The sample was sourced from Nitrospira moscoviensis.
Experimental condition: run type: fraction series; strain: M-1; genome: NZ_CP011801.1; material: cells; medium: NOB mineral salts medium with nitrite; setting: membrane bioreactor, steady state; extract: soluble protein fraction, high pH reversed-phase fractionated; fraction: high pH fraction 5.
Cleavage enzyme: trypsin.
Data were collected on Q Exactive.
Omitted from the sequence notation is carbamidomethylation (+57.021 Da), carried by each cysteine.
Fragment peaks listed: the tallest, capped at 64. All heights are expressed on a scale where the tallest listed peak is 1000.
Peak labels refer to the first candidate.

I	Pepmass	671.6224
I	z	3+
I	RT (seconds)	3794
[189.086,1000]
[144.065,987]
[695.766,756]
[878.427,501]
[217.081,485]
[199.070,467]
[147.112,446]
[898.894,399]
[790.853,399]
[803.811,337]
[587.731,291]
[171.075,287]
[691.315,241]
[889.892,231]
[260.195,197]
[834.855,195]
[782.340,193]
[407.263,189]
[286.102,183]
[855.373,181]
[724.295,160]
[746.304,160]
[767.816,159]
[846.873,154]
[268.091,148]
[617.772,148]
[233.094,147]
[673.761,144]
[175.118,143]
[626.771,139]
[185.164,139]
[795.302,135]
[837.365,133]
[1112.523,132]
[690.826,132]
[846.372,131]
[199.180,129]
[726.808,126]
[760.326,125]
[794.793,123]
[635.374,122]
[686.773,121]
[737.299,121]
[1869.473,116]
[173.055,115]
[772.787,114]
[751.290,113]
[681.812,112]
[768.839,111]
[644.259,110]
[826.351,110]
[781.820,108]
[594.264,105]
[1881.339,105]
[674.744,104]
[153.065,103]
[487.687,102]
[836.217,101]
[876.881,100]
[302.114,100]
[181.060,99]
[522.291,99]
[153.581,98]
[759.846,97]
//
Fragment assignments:
y1 147.112
y2 260.195
y3 407.263
y4 522.291
y5 635.374
y14^2 790.853
y15^2 855.373
y16^2 898.894
b2 217.081
b15^2 803.811
y14-NH3^2 782.340
y15-H2O^2 846.372
y15-NH3^2 846.873
y16-H2O^2 889.892
b2-H2O 199.070
b3-H2O 286.102
b15-H2O^2 794.793
a2 189.086
b15-H2O^2 iso1 795.302
Top hit: DTSEAETGHAFGHLDFLK plus a calcium ion in place of two protons (+37.947 Da), site not determined, probability 0.40
Observed mass: 2011.845 Da